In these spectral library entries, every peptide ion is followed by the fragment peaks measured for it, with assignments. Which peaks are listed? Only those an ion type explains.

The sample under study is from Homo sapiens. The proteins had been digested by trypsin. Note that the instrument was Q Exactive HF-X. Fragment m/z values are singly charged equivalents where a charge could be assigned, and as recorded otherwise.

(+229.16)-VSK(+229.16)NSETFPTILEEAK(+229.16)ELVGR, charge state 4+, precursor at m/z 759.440
102.055 = 10 [immonium E]
120.081 = 37 [immonium F]
158.093 = 7 [y1-NH3]
175.120 = 30 [y1]
230.171 = 100 [tag ion]
232.141 = 10 [y2]
301.245 = 10 [a1]
329.240 = 13 [b1]
573.338 = 6 [y5]
887.579 = 16 [b4]
974.607 = 7 [b5]
1001.635 = 23 [y7]
1075.656 = 13 [a6]
1103.651 = 37 [b6]
1130.677 = 17 [y8]
1176.703 = 14 [a7]
1186.688 = 9 [b7-H2O]
1204.698 = 54 [b7]
1259.721 = 11 [y9]
1323.771 = 26 [a8]
1333.757 = 8 [b8-H2O]
1351.767 = 52 [b8]
1372.803 = 19 [y10]
1485.889 = 9 [y11]
1531.857 = 16 [b10-H2O]
1549.870 = 21 [b10]
1586.941 = 8 [y12]
1644.944 = 6 [b11-H2O]
1662.957 = 8 [b11]
1683.992 = 44 [y13]
1831.061 = 9 [y14]
1932.107 = 5 [y15]
2706.517 = 10 [y20]
Posterior probability: 0.99

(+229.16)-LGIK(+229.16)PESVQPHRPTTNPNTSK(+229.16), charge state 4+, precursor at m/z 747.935
230.171 = 25 [tag ion]
315.260 = 3 [a1]
343.255 = 6 [b1]
376.277 = 5 [y1]
400.277 = 3 [b2]
463.309 = 5 [y2]
485.366 = 2 [a3]
513.361 = 3 [b3]
564.357 = 4 [y3]
678.401 = 2 [y4]
775.454 = 9 [y5]
842.625 = 4 [a4]
870.620 = 13 [b4]
1096.717 = 6 [b6]
1183.749 = 5 [b7]
1188.645 = 5 [y9]
1254.823 = 4 [a8]
1282.818 = 6 [b8]
1382.881 = 3 [a9]
1410.876 = 13 [b9]
1578.860 = 10 [y12]
1644.997 = 4 [b11]
1706.920 = 1 [y13]
1784.066 = 5 [b12-NH3]
1801.088 = 3 [b12]
1805.987 = 2 [y14]
1893.019 = 4 [y15]
2119.115 = 11 [y17]
2186.290 = 3 [a16]
2197.254 = 2 [b16-NH3]
2214.282 = 9 [b16]
2311.338 = 2 [b17]
2425.376 = 4 [b18]
2476.374 = 3 [y18]
2646.482 = 8 [y20]
2988.730 = 100 [precursor]
Posterior probability: 0.99

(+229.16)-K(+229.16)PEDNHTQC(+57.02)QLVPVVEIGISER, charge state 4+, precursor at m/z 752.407
101.071 = 10 [immonium Q]
110.072 = 53 [immonium H]
169.134 = 26 [int(VP-CO)]
175.120 = 29 [y1]
197.129 = 23 [int(VP)]
230.171 = 54 [tag ion]
289.097 = 9 [int(QC(+57.02))]
296.198 = 7 [int(VPV)]
425.241 = 13 [int(PVVE)]
561.301 = 18 [y5]
587.430 = 15 [b1]
674.386 = 17 [y6]
803.428 = 20 [y7]
902.497 = 24 [y8]
928.553 = 26 [b4]
1001.567 = 7 [y9]
1042.595 = 17 [b5]
1098.620 = 100 [y10]
1151.661 = 18 [a6]
1179.656 = 28 [b6]
1197.689 = 5 [y11]
1252.707 = 8 [a7]
1262.694 = 24 [b7-H2O]
1280.704 = 29 [b7]
1380.768 = 9 [a8]
1390.752 = 35 [b8-H2O]
1408.763 = 49 [b8]
1540.799 = 32 [a9]
1550.778 = 5 [b9-H2O]
1568.795 = 51 [b9]
1668.857 = 32 [a10]
1679.838 = 15 [b10-NH3]
1696.853 = 86 [b10]
1781.943 = 9 [a11]
1809.939 = 16 [b11]
Posterior probability: 0.99

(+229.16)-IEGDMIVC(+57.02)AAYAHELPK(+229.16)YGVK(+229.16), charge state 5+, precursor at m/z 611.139
104.053 = 13 [immonium M]
110.072 = 17 [immonium H]
133.043 = 9 [immonium C(cam)]
136.076 = 12 [immonium Y]
204.081 = 9 [int(C(+57.02)A-CO)]
209.104 = 6 [int(AH)]
230.171 = 35 [tag ion]
232.076 = 11 [int(C(+57.02)A)]
235.108 = 3 [int(AY)]
260.107 = 8 [int(VC(+57.02))]
267.109 = 9 [int(HE)]
303.113 = 25 [int(C(+57.02)AA)]
306.145 = 4 [int(AAY)]
315.260 = 7 [a1]
331.144 = 8 [int(VC(+57.02)A)]
338.147 = 8 [int(AHE)]
343.255 = 17 [b1]
362.183 = 4 [int(HEL-H2O)]
376.277 = 22 [y1]
380.194 = 3 [int(HEL)]
472.298 = 7 [b2]
529.319 = 4 [b3]
532.367 = 9 [y3]
644.347 = 100 [b4]
695.431 = 6 [y4]
747.394 = 9 [a5]
775.388 = 66 [b5]
860.477 = 4 [a6]
888.472 = 19 [b6]
1052.690 = 5 [y5]
1149.743 = 92 [y6]
1262.828 = 36 [y7]
1373.863 = 3 [y8-H2O]
1391.871 = 38 [y8]
1528.930 = 42 [y9]
1599.967 = 22 [y10]
1763.031 = 14 [y11]
1834.068 = 7 [y12]
1905.106 = 12 [y13]
2065.137 = 18 [y14]
2164.205 = 8 [y15]
Posterior probability: 0.99

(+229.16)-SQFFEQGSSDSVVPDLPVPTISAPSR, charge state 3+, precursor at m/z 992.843
101.071 = 8 [immonium Q]
102.055 = 7 [immonium E]
120.081 = 33 [immonium F]
145.061 = 6 [int(GS)]
169.134 = 20 [int(VP-CO)]
171.113 = 6 [int(PT-CO)]
175.119 = 16 [y1]
181.098 = 10 [int(PT-H2O)]
185.093 = 18 [int(PS)]
186.088 = 7 [int(QG)]
197.129 = 13 [int(VP)]
199.108 = 11 [int(PT)]
203.067 = 13 [int(SD)]
211.145 = 6 [int(LP)]
213.088 = 82 [int(PD)]
230.171 = 46 [tag ion]
240.099 = 9 [int(EQ-H2O)]
258.109 = 6 [int(EQ)]
272.089 = 23 [int(SSD-H2O)]
277.119 = 7 [int(FE)]
290.099 = 12 [int(SSD)]
294.182 = 8 [int(PVP)]
298.174 = 10 [int(VPT)]
312.156 = 10 [int(VPD)]
317.203 = 9 [b1]
326.172 = 36 [int(PDL)]
342.178 = 18 [y3-NH3]
359.205 = 18 [y3]
423.225 = 11 [int(PDLP)]
430.242 = 11 [y4]
445.262 = 27 [b2]
517.275 = 18 [y5]
522.294 = 8 [int(PDLPV)]
564.336 = 12 [a3]
592.331 = 58 [b3]
630.359 = 9 [y6]
711.405 = 12 [a4]
739.400 = 71 [b4]
828.460 = 75 [y8]
840.448 = 10 [a5]
868.443 = 81 [b5]
968.506 = 7 [a6]
996.502 = 45 [b6]
1024.582 = 85 [y10]
1053.523 = 49 [b7]
1122.543 = 9 [b8-H2O]
1137.666 = 58 [y11]
1140.555 = 19 [b8]
1252.694 = 7 [y12]
1331.730 = 6 [y13-H2O]
1342.614 = 15 [b10]
1349.746 = 100 [y13]
1411.635 = 20 [b11-H2O]
1429.647 = 17 [b11]
1448.814 = 11 [y14]
1528.715 = 9 [b12]
Posterior probability: 0.99